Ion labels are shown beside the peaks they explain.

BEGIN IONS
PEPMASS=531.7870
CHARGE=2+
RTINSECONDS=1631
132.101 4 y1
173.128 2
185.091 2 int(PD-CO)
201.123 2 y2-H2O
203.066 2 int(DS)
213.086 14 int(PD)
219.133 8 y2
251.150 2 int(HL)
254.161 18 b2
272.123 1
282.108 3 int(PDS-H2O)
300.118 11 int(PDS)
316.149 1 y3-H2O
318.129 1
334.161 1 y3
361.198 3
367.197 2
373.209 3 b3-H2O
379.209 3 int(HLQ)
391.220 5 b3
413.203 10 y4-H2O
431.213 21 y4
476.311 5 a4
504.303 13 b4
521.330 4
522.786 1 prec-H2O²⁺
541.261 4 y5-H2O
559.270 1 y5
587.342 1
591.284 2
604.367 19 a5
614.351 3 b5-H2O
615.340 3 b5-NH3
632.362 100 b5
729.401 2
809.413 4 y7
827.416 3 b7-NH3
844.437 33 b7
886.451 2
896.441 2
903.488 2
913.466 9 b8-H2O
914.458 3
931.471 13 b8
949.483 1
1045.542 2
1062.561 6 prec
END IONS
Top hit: RPHLQPDSL
Probability correct: 99%
Theoretical neutral mass: 1061.5618 Da
Error: -2.2 ppm
Intensity explained: 92%
Backbone bonds with an ion: 7 of 8
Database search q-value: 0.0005
Stretches of unproven order: R1-P2

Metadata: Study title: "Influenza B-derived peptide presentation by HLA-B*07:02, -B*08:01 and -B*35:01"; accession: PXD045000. Sampled organism(s): Homo sapiens. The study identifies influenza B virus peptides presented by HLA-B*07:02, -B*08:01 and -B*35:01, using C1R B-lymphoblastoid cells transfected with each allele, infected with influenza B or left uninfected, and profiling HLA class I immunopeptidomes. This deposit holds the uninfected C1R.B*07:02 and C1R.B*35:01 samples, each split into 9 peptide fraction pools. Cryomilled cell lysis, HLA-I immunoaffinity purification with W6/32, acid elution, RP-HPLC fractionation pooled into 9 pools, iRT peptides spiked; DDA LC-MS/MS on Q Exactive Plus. Sample conditions: strain: C1R.B*07:02; material: B-lymphoblastoid cells; genotype: transfected with HLA-B*07:02; treatment: uninfected; extract: HLA class I peptides immunopurified with W6/32 antibody; fraction: pool 3. These peptides were analyzed without prior protease digestion.